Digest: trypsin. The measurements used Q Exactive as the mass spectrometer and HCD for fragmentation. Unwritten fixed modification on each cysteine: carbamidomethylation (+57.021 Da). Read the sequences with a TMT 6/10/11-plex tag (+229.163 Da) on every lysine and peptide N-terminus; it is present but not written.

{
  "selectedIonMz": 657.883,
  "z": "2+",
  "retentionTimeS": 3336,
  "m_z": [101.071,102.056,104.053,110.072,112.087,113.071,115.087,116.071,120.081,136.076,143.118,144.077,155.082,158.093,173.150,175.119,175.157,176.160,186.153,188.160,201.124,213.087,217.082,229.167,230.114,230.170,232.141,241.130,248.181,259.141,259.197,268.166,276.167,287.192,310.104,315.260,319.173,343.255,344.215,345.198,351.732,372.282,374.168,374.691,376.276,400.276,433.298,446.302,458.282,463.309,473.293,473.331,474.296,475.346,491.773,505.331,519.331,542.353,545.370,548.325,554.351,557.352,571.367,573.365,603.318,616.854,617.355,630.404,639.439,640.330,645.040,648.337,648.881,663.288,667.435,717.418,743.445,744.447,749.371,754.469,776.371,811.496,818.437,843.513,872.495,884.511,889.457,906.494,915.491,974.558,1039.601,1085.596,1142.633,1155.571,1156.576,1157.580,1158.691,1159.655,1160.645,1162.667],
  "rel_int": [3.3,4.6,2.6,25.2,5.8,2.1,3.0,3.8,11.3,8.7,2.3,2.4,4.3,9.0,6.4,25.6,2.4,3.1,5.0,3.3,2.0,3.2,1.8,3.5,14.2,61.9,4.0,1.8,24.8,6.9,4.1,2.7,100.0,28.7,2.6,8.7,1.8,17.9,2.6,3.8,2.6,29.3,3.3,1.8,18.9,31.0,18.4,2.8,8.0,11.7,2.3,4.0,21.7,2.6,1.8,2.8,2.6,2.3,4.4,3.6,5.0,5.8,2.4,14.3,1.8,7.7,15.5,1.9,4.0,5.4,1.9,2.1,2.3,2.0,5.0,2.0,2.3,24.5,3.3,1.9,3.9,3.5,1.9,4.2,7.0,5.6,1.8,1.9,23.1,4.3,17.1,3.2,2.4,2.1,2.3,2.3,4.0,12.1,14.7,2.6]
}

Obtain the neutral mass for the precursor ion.
(m/z − 1.00728) × 2 = 1313.751 Da.

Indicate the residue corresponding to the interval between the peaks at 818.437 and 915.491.
The gap amounts to 97.054; the matching residue is proline (P) at residue mass 97.053.

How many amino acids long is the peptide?
Residue count: 11.

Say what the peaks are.
175.119 [y1], 276.167 [y2], 648.337 [y6], 818.437 [y8], 915.491 [y9], 287.192 [b1], 400.276 [b2], 554.351 [b4], 667.435 [b5], 754.469 [b6], 811.496 [b7], 1039.601 [b9], 158.093 [y1-17], 259.141 [y2-17], 374.168 [y3-17], 259.197 [a1], 372.282 [a2], 639.439 [a5], 648.881 [precursor-18^2], 268.166 [int(IPG)], 112.087 [imm(R-17)], 230.170 [cleaved tag]

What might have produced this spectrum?
GIPGISGIDTR
Assignment confidence: confident

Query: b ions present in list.
b1, b2, b4, b5, b6, b7 and b9.